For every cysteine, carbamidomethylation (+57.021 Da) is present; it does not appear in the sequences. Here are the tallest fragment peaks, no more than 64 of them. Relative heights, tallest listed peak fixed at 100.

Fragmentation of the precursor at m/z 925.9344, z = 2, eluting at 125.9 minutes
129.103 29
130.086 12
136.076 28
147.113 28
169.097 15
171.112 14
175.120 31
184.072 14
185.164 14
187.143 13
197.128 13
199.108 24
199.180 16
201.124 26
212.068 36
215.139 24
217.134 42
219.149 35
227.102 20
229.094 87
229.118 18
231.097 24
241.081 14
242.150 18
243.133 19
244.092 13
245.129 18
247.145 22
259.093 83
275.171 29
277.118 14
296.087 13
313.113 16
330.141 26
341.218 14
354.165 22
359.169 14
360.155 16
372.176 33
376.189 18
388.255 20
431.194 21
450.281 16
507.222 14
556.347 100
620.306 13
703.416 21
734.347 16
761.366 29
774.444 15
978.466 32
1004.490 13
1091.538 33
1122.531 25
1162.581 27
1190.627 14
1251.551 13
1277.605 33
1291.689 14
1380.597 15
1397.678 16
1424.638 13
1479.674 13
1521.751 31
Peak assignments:
y_1 +K: 147.113
y_4 +NDM: 507.222
y_5 +L: 620.306
y_6 +N: 734.347
y_8 +PF: 978.466
y_10 +GS: 1122.531
y_11 +E: 1251.551
y_12 +E: 1380.597
y_13 +V: 1479.674
b_2 +EE: 259.093
b_3 +I: 372.176
y_1-18: 129.103
y_1-17: 130.086
b_2-18: 241.081
b_3-18: 354.165
a_2: 231.097
int. PFN: 359.169
Possible peptides:
* EEIVEEGSPFNLNDMK: 99%
Formula: C79H123N19O30S
Calculated monoisotopic mass: 1849.8404 Da
Share of listed intensity explained: 26%
Protein match: Ulp1 protease family, C-terminal catalytic domain containing protein (CELE_Y94H6A.10, Q75MI6)
Protein positions: 158-173
Precursor neutral mass: 1849.854 Da
Stretches of unproven order: G7-S8, P9-F10, N13-M15

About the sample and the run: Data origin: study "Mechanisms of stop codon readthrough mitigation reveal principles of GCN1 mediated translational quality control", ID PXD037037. Organisms in this study: Caenorhabditis elegans and Homo sapiens. Digestion protease: trypsin. Fragmentation: HCD; instrument: Q Exactive HF.